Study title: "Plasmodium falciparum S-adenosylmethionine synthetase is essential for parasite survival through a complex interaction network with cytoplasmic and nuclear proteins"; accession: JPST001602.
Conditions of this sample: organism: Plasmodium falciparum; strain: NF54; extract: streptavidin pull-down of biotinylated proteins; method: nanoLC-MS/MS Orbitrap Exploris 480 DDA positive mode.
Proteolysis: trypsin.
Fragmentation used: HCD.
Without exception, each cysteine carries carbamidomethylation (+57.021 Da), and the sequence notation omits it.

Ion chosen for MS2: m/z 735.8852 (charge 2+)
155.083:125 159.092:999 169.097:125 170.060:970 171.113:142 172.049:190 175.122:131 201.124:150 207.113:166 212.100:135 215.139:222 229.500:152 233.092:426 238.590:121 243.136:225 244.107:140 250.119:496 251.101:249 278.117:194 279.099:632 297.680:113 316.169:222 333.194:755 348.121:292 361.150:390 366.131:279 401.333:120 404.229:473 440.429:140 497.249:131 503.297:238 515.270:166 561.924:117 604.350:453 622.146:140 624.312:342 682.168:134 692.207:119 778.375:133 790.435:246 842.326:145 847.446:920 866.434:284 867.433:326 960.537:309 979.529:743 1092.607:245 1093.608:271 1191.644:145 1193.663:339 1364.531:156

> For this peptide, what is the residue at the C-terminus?
Arginine [R].

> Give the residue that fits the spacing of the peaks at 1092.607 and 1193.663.
That is a gap of 101.056, so it matches threonine (T) (residue mass 101.048).

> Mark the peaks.
175.122 → y(1)+
624.312 → y(6)+
866.434 → y(8)+
979.529 → y(9)+
1092.607 → y(10)+
1193.663 → y(11)+
278.117 → b(2)+
847.446 → b(7)+
361.150 → b(3)-H2O+
250.119 → a(2)+
1093.608 → y(10)+ iso1

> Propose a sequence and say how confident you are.
NYTILEIGSGFTR
Estimated confidence: secure, 99%

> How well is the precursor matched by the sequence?
Theory gives m/z 735.8830; the error is then +3.0 ppm.